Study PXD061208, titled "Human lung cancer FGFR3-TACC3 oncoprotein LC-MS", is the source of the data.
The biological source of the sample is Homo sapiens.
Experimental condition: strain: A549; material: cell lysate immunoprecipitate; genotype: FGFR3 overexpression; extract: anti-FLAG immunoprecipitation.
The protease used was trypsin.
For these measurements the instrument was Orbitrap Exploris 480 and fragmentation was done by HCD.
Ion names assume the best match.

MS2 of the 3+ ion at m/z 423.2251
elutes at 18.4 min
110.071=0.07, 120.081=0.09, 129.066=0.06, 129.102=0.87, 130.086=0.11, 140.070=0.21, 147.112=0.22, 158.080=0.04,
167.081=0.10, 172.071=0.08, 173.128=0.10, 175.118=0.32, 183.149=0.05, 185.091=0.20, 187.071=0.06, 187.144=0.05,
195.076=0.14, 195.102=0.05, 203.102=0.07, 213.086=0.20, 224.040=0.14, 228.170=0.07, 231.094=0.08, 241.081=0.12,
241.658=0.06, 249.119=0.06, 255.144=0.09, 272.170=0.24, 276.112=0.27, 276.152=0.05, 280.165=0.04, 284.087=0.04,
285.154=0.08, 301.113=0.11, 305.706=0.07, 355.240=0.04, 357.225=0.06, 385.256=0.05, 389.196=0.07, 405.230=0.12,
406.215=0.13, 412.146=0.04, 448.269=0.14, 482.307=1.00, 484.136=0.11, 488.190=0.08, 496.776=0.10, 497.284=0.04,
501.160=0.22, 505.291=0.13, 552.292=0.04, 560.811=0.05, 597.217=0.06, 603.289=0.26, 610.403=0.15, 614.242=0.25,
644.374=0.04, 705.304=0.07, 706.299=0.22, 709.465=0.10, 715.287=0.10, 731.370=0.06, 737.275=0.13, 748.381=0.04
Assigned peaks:
175.12	y1 +R
272.17	y2 +P
385.26	y3 +L
482.31	y4 +P
241.66	y4²⁺
610.40	y5 +K
305.71	y5²⁺
709.47	y6 +V
355.24	y6²⁺
448.27	y8²⁺ +GE
505.29	y9²⁺ +N
255.14	y2-NH3
496.78	y9-NH3²⁺
560.81	y10-H2O²⁺
241.08	b2-H2O
412.15	b4-H2O
231.09	a2
301.11	int ENG
Putative IDs: {"EENGEVKPLPR": "99%"}
PTMs: none
Calculated mass: 1266.6568 Da
Error: -2.6 ppm
Matched intensity: 34%
From protein: Lysine-specific demethylase RSBN1L (RSBN1L, Q6PCB5)
Protein's organism: Homo sapiens
Precursor neutral mass: 1266.653 Da